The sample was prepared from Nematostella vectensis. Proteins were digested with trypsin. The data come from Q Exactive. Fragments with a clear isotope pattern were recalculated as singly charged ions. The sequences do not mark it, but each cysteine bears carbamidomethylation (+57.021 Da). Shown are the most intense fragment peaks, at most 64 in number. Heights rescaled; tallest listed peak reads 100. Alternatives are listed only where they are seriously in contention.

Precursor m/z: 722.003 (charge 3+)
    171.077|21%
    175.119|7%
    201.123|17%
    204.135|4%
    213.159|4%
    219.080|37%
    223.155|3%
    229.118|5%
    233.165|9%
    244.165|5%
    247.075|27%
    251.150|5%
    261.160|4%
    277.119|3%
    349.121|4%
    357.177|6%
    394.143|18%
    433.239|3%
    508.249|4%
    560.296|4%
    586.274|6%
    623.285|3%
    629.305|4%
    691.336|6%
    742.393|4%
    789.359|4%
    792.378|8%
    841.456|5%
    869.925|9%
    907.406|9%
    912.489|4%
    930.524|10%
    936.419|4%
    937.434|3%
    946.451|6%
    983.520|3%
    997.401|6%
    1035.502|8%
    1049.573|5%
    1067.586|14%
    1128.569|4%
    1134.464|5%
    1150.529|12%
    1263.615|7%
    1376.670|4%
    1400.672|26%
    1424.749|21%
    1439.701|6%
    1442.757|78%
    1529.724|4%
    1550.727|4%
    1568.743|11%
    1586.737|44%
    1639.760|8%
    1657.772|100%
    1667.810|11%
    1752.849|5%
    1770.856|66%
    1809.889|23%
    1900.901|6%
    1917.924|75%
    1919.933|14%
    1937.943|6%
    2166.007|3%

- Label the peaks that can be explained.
  y1 +R 175.119
y4 +QWA 560.296
y5 +M 691.336
y6 +T 792.378
y7 +D 907.406
y8 +K 1035.502
y9 +D 1150.529
y10 +L 1263.615
y11 +H 1400.672
y12 +E 1529.724
y13 +G 1586.737
y14 +A 1657.772
y15 +L 1770.856
y16 +F 1917.924
b2 +DM 247.075
b3 +F 394.143
b11++ 629.305
y14-H2O 1639.760
y15-H2O 1752.849
y16-NH3 1900.901
a2 219.080
internal-LD-CO 201.123
internal-HL-CO 223.155
internal-LD 229.118
internal-FL-CO 233.165
internal-HL 251.150
internal-FL 261.160

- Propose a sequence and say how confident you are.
  DMFLAGEHLDKDTMQWAR
Conf.: very high

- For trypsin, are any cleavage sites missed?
  Total missed: 1 (after K11).